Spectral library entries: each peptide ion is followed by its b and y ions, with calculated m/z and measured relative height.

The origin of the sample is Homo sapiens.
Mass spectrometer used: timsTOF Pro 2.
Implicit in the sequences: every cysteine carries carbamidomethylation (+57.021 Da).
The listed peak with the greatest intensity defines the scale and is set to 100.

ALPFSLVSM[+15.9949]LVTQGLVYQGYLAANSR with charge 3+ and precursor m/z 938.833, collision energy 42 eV
262.151   32 y2
282.181   9 b3
376.194   26 y3
447.231   50 y4
490.251   69 y9^2
516.282   19 b5
518.268   60 y5
571.783   56 y10^2
629.366   23 b6
631.352   100 y6
728.434   10 b7
794.416   16 y7
815.466   40 b8
851.437   58 y8
979.496   29 y9
1075.586   9 b10
1142.559   26 y10
1174.654   16 b11
1241.627   29 y11
1275.702   12 b12
1411.733   16 y13
1460.782   78 b14
1539.791   16 y14
1573.866   17 b15
1640.839   9 y15

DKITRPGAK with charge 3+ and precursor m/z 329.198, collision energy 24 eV
264.666   45 y5^2
275.171   32 y3
315.190   49 y6^2
371.732   76 y7^2
372.224   35 y4
528.325   69 y5
614.362   39 b5
629.373   100 y6

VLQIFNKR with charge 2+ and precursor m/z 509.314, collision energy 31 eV
341.218   26 b3
417.257   11 y3
564.325   100 y4
677.409   61 y5
805.468   47 y6
918.552   25 y7

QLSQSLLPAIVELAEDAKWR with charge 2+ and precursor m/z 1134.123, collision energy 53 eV
329.182   14 b3
361.198   70 y2
457.241   15 b4
489.293   15 y3
544.273   77 b5
560.330   34 y4
657.357   15 b6
770.441   73 b7
875.437   15 y7
988.521   35 y8
1051.615   66 b10
1117.564   18 y9
1216.632   84 y10
1329.716   43 y11
1400.753   31 y12
1497.806   100 y13
1610.890   49 y14

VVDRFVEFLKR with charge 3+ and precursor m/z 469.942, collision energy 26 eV
416.298   23 y3
470.272   45 b4
547.827   100 y8^2
563.366   42 y4
605.341   69 y9^2
617.341   34 b5
654.875   82 y10^2
791.477   70 y6

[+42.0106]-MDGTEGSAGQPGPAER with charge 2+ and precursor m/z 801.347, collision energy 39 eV
346.107   8 b3
447.154   77 b4
472.251   38 y4
529.273   39 y5
626.326   100 y6
633.218   11 b6
720.250   11 b7
754.384   26 y7
791.288   7 b8
811.406   42 y8
882.443   35 y9
969.475   30 y10
1026.496   16 y11
1155.539   16 y12

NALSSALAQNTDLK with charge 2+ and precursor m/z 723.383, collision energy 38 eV
299.171   64 b3
375.224   37 y3
386.203   98 b4
473.235   36 b5
476.271   63 y4
544.273   81 b6
590.314   58 y5
657.357   64 b7
718.373   95 y6
789.410   100 y7
902.494   41 y8
973.531   17 y9
1060.563   42 y10
1147.595   69 y11
1260.679   51 y12

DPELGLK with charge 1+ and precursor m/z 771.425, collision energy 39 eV
342.130   100 b3
430.302   37 y4
455.214   64 b4
559.345   51 y5
656.398   37 y6

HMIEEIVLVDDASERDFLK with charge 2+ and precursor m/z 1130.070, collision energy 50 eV
382.191   23 b3
407.265   84 y3
511.233   95 b4
522.292   26 y4
640.276   95 b5
678.393   72 y5
753.360   67 b6
852.428   56 b7
965.505   26 y8
965.512   100 b8
1064.581   23 b9
1080.532   56 y9
1179.608   53 b10
1195.559   28 y10
1294.627   30 y11
1294.635   49 b11
1407.711   67 y12
1619.864   26 y14

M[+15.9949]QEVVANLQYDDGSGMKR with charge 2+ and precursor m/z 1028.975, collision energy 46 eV
276.101   79 b2
504.212   82 b4
578.308   100 y5
603.281   34 b5
635.329   90 y6
674.318   34 b6
750.356   16 y7
788.361   32 b7
865.383   53 y8
901.445   44 b8
1028.447   94 y9
1029.503   34 b9
1156.505   19 y10
1454.669   15 y13

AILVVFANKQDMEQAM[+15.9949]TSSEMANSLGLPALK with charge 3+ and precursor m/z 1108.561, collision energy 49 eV
298.213   61 b3
397.281   79 b4
428.287   100 y4
496.349   82 b5
598.392   24 y6
643.418   24 b6
711.476   62 y7
714.455   45 b7
828.498   24 b8
956.593   26 b9
983.588   27 y10
1199.678   11 b11
1243.672   12 y12
1341.133   11 y25^2
1417.736   27 y14
1570.277   45 y29^2
1665.819   36 y16

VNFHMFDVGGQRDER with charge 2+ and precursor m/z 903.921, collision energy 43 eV
304.162   75 y2
361.187   48 b3
419.188   58 y3
498.246   48 b4
629.286   100 b5
891.382   90 b7

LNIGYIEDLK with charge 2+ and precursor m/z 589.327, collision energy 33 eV
228.134   100 b2
260.197   76 y2
341.218   39 b3
375.224   60 y3
398.240   12 b4
504.266   60 y4
617.350   97 y5
780.414   50 y6
837.435   79 y7
950.519   68 y8
1064.562   11 y9

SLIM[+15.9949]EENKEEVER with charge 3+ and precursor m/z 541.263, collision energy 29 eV
304.162   59 y2
314.207   27 b3
331.161   33 y5^2
395.209   27 y6^2
403.230   28 y3
452.230   31 y7^2
516.751   28 y8^2
532.273   87 y4
581.273   77 y9^2
654.790   78 y10^2
661.315   40 y5
711.332   100 y11^2
789.410   62 y6
903.453   13 y7
1032.496   14 y8
1161.538   28 y9